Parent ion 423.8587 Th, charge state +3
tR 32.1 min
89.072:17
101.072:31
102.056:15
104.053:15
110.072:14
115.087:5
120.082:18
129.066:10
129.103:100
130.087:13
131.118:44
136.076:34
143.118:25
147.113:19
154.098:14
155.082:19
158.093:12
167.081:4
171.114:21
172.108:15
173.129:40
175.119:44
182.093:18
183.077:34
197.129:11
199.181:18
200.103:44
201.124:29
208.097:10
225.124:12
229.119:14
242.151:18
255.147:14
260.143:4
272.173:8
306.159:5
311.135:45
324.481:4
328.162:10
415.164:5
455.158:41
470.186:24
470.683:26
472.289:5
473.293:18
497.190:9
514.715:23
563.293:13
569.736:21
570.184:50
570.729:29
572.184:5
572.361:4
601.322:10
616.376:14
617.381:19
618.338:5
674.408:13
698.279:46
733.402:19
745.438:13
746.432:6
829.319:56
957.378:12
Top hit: LQAQMKDC[Methylthio]MR
Estimated confidence: very strong
Calculated mass: 1268.5498 Da
Error: +3.5 ppm
Intensity explained: 34%
Cleavages seen: 8 of 9
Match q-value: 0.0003
From protein: Myosin-9 (Myh9, Q8VDD5)
Precursor neutral mass: 1268.554 Da
What each peak is: 175.119 = y1 | 306.159 = y2 | 455.158 = y3 | 570.184 = y4 | 698.279 = y5 | 829.319 = y6 | 415.164 = y6(2+) | 957.378 = y7 | 514.715 = y8(2+) | 242.151 = b2 | 158.093 = y1-NH3 | 470.186 = y7-H2O(2+) | 470.683 = y7-NH3(2+) | 569.736 = y9-H2O(2+) | 225.124 = b2-NH3 | 328.162 = int QAQ | 101.072 = immonium Q | 104.053 = immonium M

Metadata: The sample material stems from Mus musculus. The study asks which proteins bind the long non-coding RNA lnc-GD2H in mouse C2C12 myoblasts. Biotinylated lnc-GD2H RNA made by in vitro transcription was incubated with C2C12 protein extract and pulled down with streptavidin beads. A gel band differing from the antisense control was excised for MS identification. Conditions of this sample: strain: C2C12; material: myoblast cell protein extract; treatment: biotinylated lnc-GD2H RNA pulldown; extract: streptavidin RNA pulldown, excised gel band. Digestion enzyme: trypsin. The measurements were made on Q Exactive.